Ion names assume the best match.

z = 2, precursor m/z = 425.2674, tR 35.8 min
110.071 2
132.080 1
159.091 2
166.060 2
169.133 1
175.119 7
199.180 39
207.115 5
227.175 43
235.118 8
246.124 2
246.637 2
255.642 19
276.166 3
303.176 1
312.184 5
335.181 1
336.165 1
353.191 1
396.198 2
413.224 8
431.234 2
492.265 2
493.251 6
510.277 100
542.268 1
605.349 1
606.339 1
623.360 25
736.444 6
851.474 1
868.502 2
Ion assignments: 110.071 is imm(H), 175.119 is y1, 199.180 is a2, 227.175 is b2, 235.118 is PH internal, 246.637 is y4-H2O++, 255.642 is y4++, 276.166 is y2, 303.176 is y5-H2O++, 312.184 is y5++, 336.165 is PHT internal, 396.198 is y3-NH3, 413.224 is y3, 492.265 is y4-H2O, 493.251 is y4-NH3, 510.277 is y4, 605.349 is y5-H2O, 606.339 is y5-NH3, 623.360 is y5, 736.444 is y6
Top candidate: LLIPHTR (0.80); else LLLPHTR (0.20)
These differ only by I and L, which have the same mass.
Precursor neutral mass: 848.520 Da

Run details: Material from Homo sapiens was analysed. Proteolysis was carried out with trypsin. Note that fragmentation was by HCD.